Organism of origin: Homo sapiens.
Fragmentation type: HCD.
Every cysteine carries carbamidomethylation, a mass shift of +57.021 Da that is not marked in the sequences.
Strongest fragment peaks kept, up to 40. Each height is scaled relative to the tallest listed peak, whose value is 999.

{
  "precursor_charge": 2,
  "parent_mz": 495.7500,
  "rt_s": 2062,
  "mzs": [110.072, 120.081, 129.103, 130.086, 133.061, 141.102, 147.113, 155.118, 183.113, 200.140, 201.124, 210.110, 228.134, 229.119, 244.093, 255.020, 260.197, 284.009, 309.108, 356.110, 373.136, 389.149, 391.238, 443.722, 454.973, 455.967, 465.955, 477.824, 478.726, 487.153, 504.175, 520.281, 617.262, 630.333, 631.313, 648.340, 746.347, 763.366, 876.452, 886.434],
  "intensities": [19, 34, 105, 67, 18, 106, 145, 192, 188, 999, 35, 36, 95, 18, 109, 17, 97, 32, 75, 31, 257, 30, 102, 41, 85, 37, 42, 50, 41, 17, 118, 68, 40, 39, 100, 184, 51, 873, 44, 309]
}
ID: NIDQEMLK [0.99]
Modified residues: none
Molecular formula: C41H71N11O15S
Monoisotopic mass: 989.4852 Da
Explained intensity: 70%
Bonds covered: 7 of 7
From protein: COP9 signalosome complex subunit 3 (COPS3, Q9UNS2)
Position in protein: 375-382
Protein's organism: Homo sapiens
Observed mass: 989.485 Da
Interpreted peaks: y_1-H2O at 129.10 | y_1-NH3 at 130.09 | y_1 at 147.11 | a_2 at 200.14 | internal-ID-CO at 201.12 | b_2 at 228.13 | internal-ID at 229.12 | internal-DQ at 244.09 | y_2 at 260.20 | internal-DQE at 373.14 | internal-QEM at 389.15 | y_3 at 391.24 | internal-DQEM at 504.18 | y_4 at 520.28 | y_5-H2O at 630.33 | y_5-NH3 at 631.31 | y_5 at 648.34 | y_6 at 763.37 | y_7 at 876.45